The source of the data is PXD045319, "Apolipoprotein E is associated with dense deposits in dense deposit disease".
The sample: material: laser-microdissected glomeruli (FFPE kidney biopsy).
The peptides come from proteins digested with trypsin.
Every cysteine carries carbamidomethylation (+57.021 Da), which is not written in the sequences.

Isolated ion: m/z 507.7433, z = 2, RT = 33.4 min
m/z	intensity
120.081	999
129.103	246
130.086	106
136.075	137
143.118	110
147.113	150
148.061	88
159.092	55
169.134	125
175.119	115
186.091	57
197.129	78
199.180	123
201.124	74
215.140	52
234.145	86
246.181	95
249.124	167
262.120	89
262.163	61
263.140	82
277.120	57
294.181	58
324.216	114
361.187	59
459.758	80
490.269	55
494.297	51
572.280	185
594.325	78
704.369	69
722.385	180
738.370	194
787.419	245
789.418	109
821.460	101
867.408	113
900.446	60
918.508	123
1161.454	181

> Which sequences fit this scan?
* FEEDFISK (99%)

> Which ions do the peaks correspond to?
120.081: Imm-F, 129.103: y(1)-18, 130.086: y(1)-17, 147.113: y(1), 234.145: y(2), 249.124: a(2), 277.120: b(2), 494.297: y(4), 738.370: y(6), 867.408: y(7)

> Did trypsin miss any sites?
The peptide contains none.

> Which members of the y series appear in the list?
y1, y2, y4, y6 and y7.